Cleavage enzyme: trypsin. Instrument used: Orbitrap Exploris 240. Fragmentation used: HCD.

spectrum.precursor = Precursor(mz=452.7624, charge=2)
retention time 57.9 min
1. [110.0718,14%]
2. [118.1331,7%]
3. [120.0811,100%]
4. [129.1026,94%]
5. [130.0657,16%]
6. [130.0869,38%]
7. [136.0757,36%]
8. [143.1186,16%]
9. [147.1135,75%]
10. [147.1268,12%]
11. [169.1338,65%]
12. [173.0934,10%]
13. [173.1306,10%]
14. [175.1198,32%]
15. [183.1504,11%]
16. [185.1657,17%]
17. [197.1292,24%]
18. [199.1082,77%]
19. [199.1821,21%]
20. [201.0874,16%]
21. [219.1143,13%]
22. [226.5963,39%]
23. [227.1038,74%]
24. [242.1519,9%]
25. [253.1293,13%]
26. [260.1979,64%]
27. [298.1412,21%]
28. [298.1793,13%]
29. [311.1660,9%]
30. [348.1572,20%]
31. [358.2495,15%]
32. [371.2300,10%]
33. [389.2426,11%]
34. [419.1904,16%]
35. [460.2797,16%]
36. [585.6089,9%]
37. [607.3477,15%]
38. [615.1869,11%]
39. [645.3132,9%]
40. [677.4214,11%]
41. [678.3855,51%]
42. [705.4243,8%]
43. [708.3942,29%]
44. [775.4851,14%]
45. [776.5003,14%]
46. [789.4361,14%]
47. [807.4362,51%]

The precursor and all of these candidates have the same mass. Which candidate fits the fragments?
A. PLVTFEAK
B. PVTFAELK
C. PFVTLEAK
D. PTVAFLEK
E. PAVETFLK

B. Ion matches (b and y): 1 for A, 8 for B, 2 for C, 5 for D and 3 for E.

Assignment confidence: high
Explained peaks: 120.0811 = immonium F; 129.1026 = y1-H2O; 130.0869 = y1-NH3; 147.1135 = y1; 169.1338 = a2; 197.1292 = b2; 260.1979 = y2; 298.1793 = b3; 348.1572 = FAE internal; 371.2300 = y3-H2O; 389.2426 = y3; 460.2797 = y4; 607.3477 = y5; 708.3942 = y6